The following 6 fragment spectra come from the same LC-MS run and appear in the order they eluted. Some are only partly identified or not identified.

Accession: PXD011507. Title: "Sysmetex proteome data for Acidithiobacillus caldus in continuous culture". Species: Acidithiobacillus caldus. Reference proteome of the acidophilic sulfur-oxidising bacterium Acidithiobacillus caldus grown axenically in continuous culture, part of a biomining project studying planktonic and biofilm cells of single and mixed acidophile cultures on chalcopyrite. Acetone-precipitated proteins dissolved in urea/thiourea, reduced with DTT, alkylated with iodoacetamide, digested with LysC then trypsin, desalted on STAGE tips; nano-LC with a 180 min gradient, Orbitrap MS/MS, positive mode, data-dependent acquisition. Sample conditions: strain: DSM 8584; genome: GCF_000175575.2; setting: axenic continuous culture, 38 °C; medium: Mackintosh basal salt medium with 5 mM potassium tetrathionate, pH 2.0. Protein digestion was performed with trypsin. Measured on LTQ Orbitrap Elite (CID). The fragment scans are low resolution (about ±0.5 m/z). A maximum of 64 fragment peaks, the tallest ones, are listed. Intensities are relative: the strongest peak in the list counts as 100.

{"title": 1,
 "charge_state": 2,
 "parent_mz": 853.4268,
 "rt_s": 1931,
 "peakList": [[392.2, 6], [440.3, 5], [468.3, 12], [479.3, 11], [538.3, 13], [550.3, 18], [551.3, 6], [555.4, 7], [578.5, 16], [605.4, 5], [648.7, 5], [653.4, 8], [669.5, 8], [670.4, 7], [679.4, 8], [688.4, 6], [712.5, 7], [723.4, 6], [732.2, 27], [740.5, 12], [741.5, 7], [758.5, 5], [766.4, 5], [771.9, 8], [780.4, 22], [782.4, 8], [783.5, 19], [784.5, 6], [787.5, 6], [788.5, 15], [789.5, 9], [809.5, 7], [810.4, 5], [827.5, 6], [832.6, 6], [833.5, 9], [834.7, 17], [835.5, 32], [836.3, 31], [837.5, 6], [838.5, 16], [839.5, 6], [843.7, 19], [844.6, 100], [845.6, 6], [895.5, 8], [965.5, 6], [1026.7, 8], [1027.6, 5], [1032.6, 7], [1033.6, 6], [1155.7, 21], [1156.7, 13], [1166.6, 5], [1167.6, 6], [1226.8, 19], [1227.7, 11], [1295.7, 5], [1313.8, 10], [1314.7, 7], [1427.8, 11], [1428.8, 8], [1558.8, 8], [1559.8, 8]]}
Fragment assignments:
| m/z | ion |
|---|---|
| 392.2 | y3 +NMK |
| 479.3 | y4 +S |
| 550.3 | y5 +A |
| 679.4 | y6 +E |
| 965.5 | y9 +DGN |
| 468.3 | b4 |
| 555.4 | b5 +S |
| 669.5 | b6 +N |
| 740.5 | b7 +A |
| 1026.7 | b10 +DGN |
| 1155.7 | b11 +E |
| 578.5 | b11^2+ |
| 1226.8 | b12 +A |
| 1313.8 | b13 +S |
| 1427.8 | b14 +N |
| 1558.8 | b15 +M |
| 832.6 | y8-H2O |
| 833.5 | y8-NH3 |
| 723.4 | b7-NH3 |
| 838.5 | b8-NH3 |
| 895.5 | b9-NH3 |
| 1295.7 | b13-H2O |
| 440.3 | a4 |
| 712.5 | a7 |
| 827.5 | a8 |
| 551.3 | y5 13C |
| 741.5 | b7 13C |
| 839.5 | b8-NH3 13C |
| 1027.6 | b10 13C |
| 1156.7 | b11 13C |
| 1227.7 | b12 13C |
| 1314.7 | b13 13C |
| 1428.8 | b14 13C |
| 1559.8 | b15 13C |
Possible identities: {"RLVVSNADGNEASNMK isolated at M+1": "98%"}
Theoretical neutral mass: 1703.8261 Da; Share of listed intensity explained: 43%; Bonds covered: 10 of 15; Residues the ladder does not order: R1-V4, D8-N10

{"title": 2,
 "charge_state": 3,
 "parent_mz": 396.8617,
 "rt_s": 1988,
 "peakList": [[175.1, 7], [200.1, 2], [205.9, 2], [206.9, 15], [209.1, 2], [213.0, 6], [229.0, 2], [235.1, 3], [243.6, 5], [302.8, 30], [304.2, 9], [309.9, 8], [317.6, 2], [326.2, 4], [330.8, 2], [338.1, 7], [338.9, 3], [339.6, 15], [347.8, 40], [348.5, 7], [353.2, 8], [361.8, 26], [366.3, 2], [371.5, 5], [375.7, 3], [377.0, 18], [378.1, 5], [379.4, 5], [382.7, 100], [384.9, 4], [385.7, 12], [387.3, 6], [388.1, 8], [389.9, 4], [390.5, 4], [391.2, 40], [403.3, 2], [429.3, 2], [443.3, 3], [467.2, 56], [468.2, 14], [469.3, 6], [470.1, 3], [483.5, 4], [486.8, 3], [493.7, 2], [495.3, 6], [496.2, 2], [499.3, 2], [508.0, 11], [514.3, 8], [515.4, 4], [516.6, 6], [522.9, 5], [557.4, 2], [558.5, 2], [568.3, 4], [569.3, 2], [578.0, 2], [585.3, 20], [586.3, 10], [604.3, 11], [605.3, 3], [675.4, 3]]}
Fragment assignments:
| m/z | ion |
|---|---|
| 175.1 | y1 +R |
| 304.2 | y2 +E |
| 467.2 | y3 +Y |
| 604.3 | y4 +H |
| 302.8 | y4^2+ |
| 675.4 | y5 +A |
| 495.3 | y7^2+ +WQ |
| 200.1 | b1 +[Carbamyl]-R |
| 514.3 | b3 +WQ |
| 585.3 | b4 +A |
| 361.8 | b5^2+ +H |
| 508.0 | b7^2+ +YE |
| 391.2 | p-H2O^3+ |
| 468.2 | y3 13C |
| 586.3 | b4 13C |
| 605.3 | y4 13C |
Possible identities: {"[Carbamyl]-RWQAHYER": "80%", "another sequence or form": "20%"}

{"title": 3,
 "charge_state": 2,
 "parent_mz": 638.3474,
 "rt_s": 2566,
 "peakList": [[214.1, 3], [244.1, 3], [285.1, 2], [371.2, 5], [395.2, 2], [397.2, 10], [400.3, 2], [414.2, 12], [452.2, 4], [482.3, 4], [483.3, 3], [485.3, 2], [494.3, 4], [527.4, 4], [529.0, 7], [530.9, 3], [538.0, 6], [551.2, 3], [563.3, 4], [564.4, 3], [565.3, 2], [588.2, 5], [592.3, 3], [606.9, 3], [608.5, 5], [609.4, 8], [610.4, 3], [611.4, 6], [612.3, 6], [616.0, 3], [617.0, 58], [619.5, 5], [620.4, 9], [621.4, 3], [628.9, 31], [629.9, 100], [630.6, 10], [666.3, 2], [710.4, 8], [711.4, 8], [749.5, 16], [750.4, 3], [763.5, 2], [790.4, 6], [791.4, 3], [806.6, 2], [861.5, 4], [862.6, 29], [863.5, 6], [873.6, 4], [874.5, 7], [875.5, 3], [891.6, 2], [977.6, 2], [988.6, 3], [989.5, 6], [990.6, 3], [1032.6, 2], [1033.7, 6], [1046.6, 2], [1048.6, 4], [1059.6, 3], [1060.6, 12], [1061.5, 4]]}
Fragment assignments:
| m/z | ion |
|---|---|
| 749.5 | y6 |
| 862.6 | y7 +I |
| 977.6 | y8 +D |
| 414.2 | b3 +[Carbamyl]-RVD |
| 527.4 | b4 +I |
| 874.5 | b7 +PSY |
| 1059.6 | y9-NH3 |
| 397.2 | b3-NH3 |
| 628.9 | p-H2O^2+ |
| 750.4 | y6 13C |
| 863.5 | y7 13C |
| 875.5 | b7 13C |
Possible identities: {"[Carbamyl]-RVDIPSYQVR": "80%", "another sequence or form": "20%"}

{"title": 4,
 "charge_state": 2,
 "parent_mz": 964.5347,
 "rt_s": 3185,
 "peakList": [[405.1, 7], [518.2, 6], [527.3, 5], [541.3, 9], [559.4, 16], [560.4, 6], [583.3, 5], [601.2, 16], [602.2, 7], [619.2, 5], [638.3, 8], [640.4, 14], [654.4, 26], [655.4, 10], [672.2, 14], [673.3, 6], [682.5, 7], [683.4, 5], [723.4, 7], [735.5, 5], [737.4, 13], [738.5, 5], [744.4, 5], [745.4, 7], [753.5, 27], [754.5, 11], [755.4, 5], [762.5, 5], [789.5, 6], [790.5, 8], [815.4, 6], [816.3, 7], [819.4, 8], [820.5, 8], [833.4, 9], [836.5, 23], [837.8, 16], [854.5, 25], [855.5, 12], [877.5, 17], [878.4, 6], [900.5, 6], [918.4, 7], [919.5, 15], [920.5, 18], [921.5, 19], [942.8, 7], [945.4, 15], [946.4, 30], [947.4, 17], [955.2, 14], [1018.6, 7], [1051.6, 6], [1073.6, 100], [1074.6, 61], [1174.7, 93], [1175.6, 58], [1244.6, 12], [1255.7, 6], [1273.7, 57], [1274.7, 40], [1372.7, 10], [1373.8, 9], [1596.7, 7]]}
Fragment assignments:
| m/z | ion |
|---|---|
| 790.5 | y7 |
| 877.5 | y8 +S |
| 1073.6 | y10 +PV |
| 1174.7 | y11 +T |
| 1273.7 | y12 +V |
| 1372.7 | y13 +V |
| 815.4 | y16^2+ +ADA |
| 654.4 | b7 |
| 753.5 | b8 +V |
| 854.5 | b9 +T |
| 1255.7 | y12-H2O |
| 735.5 | b8-H2O |
| 836.5 | b9-H2O |
| 527.3 | a6 |
| 955.2 | p-H2O^2+ |
| 655.4 | b7 13C |
| 754.5 | b8 13C |
| 855.5 | b9 13C |
| 878.4 | y8 13C |
| 1074.6 | y10 13C |
| 1175.6 | y11 13C |
| 1274.7 | y12 13C |
| 1373.8 | y13 13C |
Possible identities: {"ILAADAVVTPVSSNTALER isolated at M+1": "90%"}
Theoretical neutral mass: 1926.0422 Da; Share of listed intensity explained: 61%; Bonds covered: 7 of 18; Residues the ladder does not order: I1-A3, A4-A6, P10-V11, S13-R19

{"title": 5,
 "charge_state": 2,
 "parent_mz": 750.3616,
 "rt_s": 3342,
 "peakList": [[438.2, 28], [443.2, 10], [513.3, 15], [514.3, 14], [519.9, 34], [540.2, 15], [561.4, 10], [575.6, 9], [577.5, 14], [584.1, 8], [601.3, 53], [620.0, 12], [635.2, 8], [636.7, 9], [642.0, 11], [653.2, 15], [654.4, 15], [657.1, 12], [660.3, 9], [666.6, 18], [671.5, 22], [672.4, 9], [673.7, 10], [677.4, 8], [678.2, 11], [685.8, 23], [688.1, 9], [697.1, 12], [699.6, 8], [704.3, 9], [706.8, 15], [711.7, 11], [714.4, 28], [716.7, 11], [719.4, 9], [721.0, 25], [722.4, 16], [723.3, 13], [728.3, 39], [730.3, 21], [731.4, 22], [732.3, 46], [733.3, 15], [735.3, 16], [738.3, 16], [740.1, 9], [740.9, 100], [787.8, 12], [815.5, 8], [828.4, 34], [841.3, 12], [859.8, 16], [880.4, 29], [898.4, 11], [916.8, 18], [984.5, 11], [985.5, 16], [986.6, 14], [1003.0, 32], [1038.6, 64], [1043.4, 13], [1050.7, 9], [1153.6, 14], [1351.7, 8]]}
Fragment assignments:
| m/z | ion |
|---|---|
| 438.2 | y4 |
| 601.3 | y5 +Y |
| 714.4 | y6 +I |
| 828.4 | y7 +N |
| 1038.6 | y9 +PL |
| 519.9 | y9^2+ |
| 1153.6 | y10 +D |
| 577.5 | y10^2+ |
| 642.0 | y11^2+ +E |
| 898.4 | b8 |
| 584.1 | y5-NH3 |
| 1351.7 | y12-H2O |
| 443.2 | b4-H2O |
| 540.2 | b5-H2O |
| 653.2 | b6-H2O |
| 880.4 | b8-H2O |
| 1043.4 | b9-H2O |
| 740.9 | p-H2O^2+ |
Possible identities: {"ESEDPLNIYGFSK isolated at M+1": "99%"}
Theoretical neutral mass: 1497.6987 Da; Share of listed intensity explained: 42%; Bonds covered: 7 of 12; Residues the ladder does not order: E1-S2, P5-L6, G10-K13

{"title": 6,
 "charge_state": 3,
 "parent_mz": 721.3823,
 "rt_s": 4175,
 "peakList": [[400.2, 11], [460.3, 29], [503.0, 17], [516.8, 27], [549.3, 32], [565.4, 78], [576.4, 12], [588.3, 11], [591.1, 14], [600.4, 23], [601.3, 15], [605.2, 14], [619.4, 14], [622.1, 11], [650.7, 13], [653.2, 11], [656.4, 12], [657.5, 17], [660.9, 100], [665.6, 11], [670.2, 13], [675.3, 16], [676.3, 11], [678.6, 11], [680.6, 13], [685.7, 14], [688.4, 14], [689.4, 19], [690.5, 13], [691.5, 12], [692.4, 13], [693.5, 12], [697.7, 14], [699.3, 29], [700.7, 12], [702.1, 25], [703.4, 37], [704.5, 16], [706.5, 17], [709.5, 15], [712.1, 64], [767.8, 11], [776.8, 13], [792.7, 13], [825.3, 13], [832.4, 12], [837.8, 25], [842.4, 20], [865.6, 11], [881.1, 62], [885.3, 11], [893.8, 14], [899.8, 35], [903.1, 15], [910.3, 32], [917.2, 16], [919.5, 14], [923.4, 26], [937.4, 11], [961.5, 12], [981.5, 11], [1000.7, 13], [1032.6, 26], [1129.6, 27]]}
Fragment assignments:
| m/z | ion |
|---|---|
| 400.2 | y4 |
| 961.5 | y9 |
| 622.1 | y12^2+ +LPA |
| 678.6 | y13^2+ +L |
| 549.3 | b6 |
| 919.5 | b9 +AWL |
| 460.3 | b9^2+ |
| 703.4 | b14^2+ |
| 910.3 | b18^2+ |
| 516.8 | y10^2+ or b10^2+ |
| 565.4 | y11^2+ or b11^2+ |
| 1032.6 | b10 or y10 |
| 1129.6 | y11 or b11 |
Possible identities: {"IGGHSPAWLLPAGFEDLGPAR isolated at M+1": "99%"}
Theoretical neutral mass: 2160.1116 Da; Share of listed intensity explained: 27%; Bonds covered: 7 of 20; Residues the ladder does not order: I1-P6, A7-W8, L10-A12, G13-F14, E15-L17, P19-R21